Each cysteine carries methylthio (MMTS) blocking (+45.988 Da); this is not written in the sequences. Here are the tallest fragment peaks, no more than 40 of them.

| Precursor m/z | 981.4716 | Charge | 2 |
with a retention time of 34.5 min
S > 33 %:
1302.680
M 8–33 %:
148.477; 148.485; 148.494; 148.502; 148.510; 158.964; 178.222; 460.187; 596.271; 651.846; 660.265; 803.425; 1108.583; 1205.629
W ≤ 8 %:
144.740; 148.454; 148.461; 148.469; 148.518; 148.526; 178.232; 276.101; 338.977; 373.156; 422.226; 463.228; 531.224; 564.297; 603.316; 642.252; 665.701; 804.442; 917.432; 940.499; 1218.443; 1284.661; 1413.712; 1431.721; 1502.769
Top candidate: SPM[Oxidation]QAEPPPAHPAAAASTSK (prob. 0.90)
Molecular formula: C83H132N24O29S | Monoisotopic mass: 1960.9313 Da | Error: -1.3 ppm | Share of listed intensity explained: 64% | Backbone bonds with an ion: 9 of 19 | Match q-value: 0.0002
Annotated peaks: {"422.226": "y4", "564.297": "y6", "803.425": "y9", "940.499": "y10", "1108.583": "y12", "1205.629": "y13", "603.316": "y13 2+", "1302.680": "y14", "651.846": "y14 2+", "1431.721": "y15", "1502.769": "y16", "460.187": "b4", "531.224": "b5", "660.265": "b6", "1284.661": "y14-H2O", "1413.712": "y15-H2O", "596.271": "b6-CH4SO", "642.252": "b6-H2O", "276.101": "internal M[Oxidation]Q", "373.156": "internal PM[Oxidation]Q"}

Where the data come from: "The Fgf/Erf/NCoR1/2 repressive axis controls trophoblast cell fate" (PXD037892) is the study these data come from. This one is from Mus musculus. Conditions of this sample: strain: TSGFP trophoblast stem cell line; material: trophoblast stem cells; genotype: Tbl1x-3xFlag overexpression; treatment: PD0325901; dose: 3 µM; extract: anti-FLAG co-immunoprecipitation of nuclear extract, on-bead digest; method: Orbitrap Fusion Lumos. The digesting enzyme was trypsin. Precursors were fragmented using HCD.